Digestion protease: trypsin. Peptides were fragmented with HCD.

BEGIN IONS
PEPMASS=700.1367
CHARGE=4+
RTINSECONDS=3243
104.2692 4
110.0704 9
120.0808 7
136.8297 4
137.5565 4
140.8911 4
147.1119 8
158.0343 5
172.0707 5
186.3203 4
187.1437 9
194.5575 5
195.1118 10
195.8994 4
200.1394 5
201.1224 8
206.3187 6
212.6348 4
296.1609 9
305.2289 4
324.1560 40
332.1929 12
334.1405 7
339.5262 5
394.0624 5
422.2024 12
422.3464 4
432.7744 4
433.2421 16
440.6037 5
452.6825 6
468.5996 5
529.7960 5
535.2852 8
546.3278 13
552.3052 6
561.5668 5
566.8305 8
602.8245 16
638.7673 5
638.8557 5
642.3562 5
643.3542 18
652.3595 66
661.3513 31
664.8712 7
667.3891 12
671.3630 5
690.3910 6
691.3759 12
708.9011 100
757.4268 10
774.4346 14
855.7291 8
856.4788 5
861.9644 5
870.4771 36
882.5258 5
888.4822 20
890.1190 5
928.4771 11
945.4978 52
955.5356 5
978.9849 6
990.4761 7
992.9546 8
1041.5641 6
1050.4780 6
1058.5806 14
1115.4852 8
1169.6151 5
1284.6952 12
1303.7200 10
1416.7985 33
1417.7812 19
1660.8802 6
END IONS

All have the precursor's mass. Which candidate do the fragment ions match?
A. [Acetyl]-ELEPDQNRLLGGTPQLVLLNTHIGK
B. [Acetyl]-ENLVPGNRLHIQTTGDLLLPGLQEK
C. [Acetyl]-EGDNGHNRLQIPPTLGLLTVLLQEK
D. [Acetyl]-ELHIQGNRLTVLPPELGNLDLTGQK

Selected: D, [Acetyl]-ELHIQGNRLTVLPPELGNLDLTGQK. Matched b and y ions by option: 2 for A, 4 for B, 1 for C and 23 for D.

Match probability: 0.99
Interpreted peaks: 147.11 is y1; 332.19 is y3; 433.24 is y4; 546.33 is y5; 661.35 is y6; 774.43 is y7; 888.48 is y8; 945.50 is y9; 1058.58 is y10; 529.80 is y10^2; 1284.70 is y12; 691.38 is y13^2; 422.20 is b3; 535.29 is b4; 552.31 is b9^2; 602.82 is b10^2; 1303.72 is b11; 652.36 is b11^2; 1416.80 is b12; 708.90 is b12^2; 757.43 is b13^2; 870.48 is b15^2; 955.54 is b17^2; 928.48 is y9-17; 1041.56 is y10-17; 1169.62 is y11-18; 643.35 is b11-18^2; 861.96 is b15-17^2; 172.07 is int(GN); 195.11 is int(PP); 201.12 is int(TV); 324.16 is int(PPE); 110.07 is imm(H)